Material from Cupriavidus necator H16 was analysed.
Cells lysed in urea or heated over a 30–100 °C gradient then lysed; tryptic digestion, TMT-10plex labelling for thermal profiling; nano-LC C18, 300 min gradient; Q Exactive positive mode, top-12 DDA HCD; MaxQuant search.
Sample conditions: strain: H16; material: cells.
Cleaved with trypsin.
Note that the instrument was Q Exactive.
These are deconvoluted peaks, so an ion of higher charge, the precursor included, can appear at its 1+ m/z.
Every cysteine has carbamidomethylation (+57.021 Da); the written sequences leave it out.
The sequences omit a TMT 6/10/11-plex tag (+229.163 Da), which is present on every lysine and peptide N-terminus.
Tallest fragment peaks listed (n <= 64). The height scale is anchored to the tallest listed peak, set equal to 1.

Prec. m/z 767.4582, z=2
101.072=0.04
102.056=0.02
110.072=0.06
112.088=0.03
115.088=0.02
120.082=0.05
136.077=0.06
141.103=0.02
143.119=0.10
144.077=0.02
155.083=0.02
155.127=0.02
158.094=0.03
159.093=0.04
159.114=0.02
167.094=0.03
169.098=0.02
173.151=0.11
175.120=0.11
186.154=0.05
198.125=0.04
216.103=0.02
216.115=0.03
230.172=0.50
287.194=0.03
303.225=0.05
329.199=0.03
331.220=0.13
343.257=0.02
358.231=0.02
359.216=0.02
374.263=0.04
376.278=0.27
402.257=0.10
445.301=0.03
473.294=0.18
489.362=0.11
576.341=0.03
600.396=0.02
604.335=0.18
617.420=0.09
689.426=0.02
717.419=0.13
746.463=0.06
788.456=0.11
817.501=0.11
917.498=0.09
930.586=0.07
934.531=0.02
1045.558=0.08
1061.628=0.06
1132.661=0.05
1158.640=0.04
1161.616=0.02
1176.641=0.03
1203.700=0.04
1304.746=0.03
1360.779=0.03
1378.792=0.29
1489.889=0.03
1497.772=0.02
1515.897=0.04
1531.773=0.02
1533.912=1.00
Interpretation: TAAMLAEQLK (uncertain, 55%); or TAAMLAEQIK (uncertain, 40%)
What each peak is (best match): 376.28 y1, 489.36 y2, 617.42 y3, 746.46 y4, 817.50 y5, 930.59 y6, 1061.63 y7, 1132.66 y8, 1203.70 y9, 331.22 b1, 402.26 b2, 473.29 b3, 604.34 b4, 717.42 b5, 788.46 b6, 917.50 b7, 1045.56 b8, 1158.64 b9, 600.40 y3-NH3, 303.23 a1, 374.26 a2, 445.30 a3, 576.34 a4, 689.43 a5, 1533.91 precursor, 101.07 Imm-Q, 102.06 Imm-E, 230.17 whole tag